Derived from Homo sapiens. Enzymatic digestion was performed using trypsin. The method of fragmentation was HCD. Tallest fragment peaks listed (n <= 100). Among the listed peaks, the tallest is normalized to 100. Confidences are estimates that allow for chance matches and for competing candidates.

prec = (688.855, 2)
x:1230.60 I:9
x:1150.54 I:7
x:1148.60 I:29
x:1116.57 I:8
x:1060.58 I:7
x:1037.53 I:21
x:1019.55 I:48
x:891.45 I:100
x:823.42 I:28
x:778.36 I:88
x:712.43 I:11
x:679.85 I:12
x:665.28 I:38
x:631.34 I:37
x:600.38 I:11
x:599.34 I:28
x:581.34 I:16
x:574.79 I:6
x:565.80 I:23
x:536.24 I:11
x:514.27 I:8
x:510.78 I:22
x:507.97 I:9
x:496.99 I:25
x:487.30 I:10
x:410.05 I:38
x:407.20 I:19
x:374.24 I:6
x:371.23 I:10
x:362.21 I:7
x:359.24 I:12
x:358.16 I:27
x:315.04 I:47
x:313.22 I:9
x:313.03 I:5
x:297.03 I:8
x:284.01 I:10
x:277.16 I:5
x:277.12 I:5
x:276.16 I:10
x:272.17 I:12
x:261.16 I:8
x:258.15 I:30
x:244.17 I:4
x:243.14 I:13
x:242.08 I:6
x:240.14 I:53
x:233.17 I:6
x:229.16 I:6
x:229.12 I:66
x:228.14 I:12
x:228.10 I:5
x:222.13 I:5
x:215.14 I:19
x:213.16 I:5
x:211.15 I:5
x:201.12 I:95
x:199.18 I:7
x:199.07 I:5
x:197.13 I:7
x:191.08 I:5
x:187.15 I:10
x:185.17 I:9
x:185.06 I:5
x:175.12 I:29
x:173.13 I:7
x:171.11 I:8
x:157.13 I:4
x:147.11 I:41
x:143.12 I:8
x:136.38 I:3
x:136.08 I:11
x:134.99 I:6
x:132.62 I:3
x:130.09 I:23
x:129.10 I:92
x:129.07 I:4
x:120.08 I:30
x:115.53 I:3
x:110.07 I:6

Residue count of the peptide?
The peptide is 11 residues long.

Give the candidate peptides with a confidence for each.
DLEKLLEEMEK 99%

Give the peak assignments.
129.10 = y1-H2O, 130.09 = y1-NH3, 147.11 = y1, 201.12 = a2, 215.14 = int. LE-CO, 229.12 = b2, 243.14 = int. LE, 258.15 = y2-H2O, 276.16 = y2, 358.16 = b3, 371.23 = int. LEK, 407.20 = y3, 536.24 = y4, 565.80 = y9-H2O^2+, 581.34 = b5-H2O, 599.34 = b5, 631.34 = y10^2+, 665.28 = y5, 679.85 = precursor-H2O^2+, 712.43 = b6, 778.36 = y6, 891.45 = y7, 1019.55 = y8, 1148.60 = y9, 1230.60 = b10